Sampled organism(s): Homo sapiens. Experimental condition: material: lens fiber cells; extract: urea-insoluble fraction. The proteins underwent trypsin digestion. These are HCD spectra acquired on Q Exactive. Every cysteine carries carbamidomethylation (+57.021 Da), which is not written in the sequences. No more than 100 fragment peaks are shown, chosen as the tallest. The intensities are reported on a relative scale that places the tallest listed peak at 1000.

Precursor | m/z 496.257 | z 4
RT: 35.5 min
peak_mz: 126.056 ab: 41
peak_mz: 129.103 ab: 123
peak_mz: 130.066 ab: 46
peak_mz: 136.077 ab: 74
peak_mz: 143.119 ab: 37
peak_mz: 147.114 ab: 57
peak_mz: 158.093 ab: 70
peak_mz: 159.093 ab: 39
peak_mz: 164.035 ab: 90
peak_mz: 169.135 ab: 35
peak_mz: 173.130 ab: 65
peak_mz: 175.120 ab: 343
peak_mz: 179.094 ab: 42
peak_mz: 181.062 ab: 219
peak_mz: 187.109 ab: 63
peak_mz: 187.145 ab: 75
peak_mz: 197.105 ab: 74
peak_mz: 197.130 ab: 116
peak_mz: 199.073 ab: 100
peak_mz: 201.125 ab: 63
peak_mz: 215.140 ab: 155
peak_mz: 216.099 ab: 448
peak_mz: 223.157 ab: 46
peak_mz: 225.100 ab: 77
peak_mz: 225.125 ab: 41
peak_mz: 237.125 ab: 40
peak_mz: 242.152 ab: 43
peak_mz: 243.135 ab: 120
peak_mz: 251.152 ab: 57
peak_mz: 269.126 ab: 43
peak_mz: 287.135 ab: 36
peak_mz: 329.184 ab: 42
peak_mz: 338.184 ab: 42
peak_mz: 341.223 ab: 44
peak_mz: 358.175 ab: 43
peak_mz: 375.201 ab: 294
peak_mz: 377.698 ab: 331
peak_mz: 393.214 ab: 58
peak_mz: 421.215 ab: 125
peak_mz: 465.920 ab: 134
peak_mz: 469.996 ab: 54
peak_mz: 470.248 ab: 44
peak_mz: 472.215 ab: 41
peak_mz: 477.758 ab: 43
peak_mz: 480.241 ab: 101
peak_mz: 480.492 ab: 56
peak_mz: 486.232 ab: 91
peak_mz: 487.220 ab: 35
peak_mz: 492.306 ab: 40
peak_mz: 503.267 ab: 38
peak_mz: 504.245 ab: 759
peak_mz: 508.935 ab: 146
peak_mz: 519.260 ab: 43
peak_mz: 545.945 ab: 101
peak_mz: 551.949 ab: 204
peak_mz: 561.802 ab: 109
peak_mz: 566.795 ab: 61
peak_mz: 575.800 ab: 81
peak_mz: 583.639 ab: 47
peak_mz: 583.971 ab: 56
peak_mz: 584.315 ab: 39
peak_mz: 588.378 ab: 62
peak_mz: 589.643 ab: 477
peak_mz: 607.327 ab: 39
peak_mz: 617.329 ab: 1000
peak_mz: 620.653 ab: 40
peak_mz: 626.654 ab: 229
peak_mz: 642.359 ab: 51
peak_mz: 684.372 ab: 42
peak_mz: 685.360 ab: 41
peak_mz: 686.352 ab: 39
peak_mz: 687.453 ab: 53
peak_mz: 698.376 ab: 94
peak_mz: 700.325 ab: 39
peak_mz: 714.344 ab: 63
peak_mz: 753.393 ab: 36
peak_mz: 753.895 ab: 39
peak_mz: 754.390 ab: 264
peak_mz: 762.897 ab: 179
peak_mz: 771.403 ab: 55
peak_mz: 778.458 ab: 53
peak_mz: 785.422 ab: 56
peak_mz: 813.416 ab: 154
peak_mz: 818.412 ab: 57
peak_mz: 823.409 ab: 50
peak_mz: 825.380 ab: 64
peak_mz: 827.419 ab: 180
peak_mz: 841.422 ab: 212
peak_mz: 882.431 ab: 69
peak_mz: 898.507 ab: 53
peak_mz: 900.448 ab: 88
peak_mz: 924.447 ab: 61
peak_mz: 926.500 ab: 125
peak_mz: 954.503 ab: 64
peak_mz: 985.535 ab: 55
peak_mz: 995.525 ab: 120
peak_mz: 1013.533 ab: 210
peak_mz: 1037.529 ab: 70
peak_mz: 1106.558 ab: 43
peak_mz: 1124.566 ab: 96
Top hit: SQLEEGREVLSHLQ(+0.98)AQ(+0.98)R (99%)
PTMs: deamidation on Q14 and deamidation on Q16 | Molecular formula: C82H136N26O31 | Calculated monoisotopic mass: 1980.9865 Da | Bonds covered: 11 of 16 | Source protein: Filensin (BFSP1, Q12934) | Organism: Homo sapiens | Measured neutral mass: 1980.999 Da | Order not shown by the fragments: S1-Q2, G6-V9, A15-Q16
Fragment annotation:
y5: 617.329
y4: 504.245
y15(3+): 589.643
b2: 216.099
y1: 175.120
y6(2+): 377.698
y3: 375.201
y6: 754.390
y7: 841.422
y14(3+): 551.949
y14(2+): 827.419
y13(2+): 762.897
LE-CO internal: 215.140
y13(3+): 508.935
y12(3+): 465.920
y7(2+): 421.215
LE internal: 243.135
b2-NH3: 199.073
b10-NH3: 1124.566
y12(2+): 698.376
y4-H2O: 486.232
SH internal: 225.100
SH-CO internal: 197.105
y1-NH3: 158.093
LS-CO internal: 173.130
y8: 954.503
LS internal: 201.125
HL internal: 251.152
y14-H2O(2+): 818.412
y7-H2O: 823.409
HL-CO internal: 223.157
y8(2+): 477.758
QL internal: 242.152
y3-NH3: 358.175
LSH internal: 338.184
b3: 329.184
EEGR internal: 472.215
LE-H2O internal: 225.125
y13-H2O(2+): 753.895
y2-NH3: 287.135
y4-NH3: 487.220